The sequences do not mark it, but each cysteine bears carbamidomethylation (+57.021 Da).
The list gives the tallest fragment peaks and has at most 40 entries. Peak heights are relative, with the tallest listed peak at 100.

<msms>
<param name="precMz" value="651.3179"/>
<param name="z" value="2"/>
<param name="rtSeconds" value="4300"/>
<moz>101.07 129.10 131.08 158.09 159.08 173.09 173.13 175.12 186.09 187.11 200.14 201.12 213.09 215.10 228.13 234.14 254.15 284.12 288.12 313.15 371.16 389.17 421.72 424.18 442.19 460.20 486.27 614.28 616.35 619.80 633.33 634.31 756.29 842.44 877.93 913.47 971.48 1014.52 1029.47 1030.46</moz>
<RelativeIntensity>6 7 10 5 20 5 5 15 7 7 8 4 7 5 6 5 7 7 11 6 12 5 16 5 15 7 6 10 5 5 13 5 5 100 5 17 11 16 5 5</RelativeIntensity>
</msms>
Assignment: SAETAPELQEAR, probability 99%
Elemental formula: C53H88N16O22
Calculated mass: 1300.6259 Da
Precursor error: -3.6 ppm
Share of listed intensity explained: 60%
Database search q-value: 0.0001
Labelled peaks: 131.08 a(2); 158.09 y(1)-NH3; 159.08 b(2); 175.12 y(1); 288.12 b(3); 371.16 b(4)-H2O; 389.17 b(4); 421.72 y(7)^2; 442.19 b(5)-H2O; 460.20 b(5); 616.35 y(5); 842.44 y(7); 913.47 y(8); 1014.52 y(9)

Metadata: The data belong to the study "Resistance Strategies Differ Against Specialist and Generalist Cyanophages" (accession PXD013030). Sample conditions: organism: Synechococcus; treatment: uninfected. The protease here was trypsin. Mass spectrometer Q Exactive, fragmentation HCD.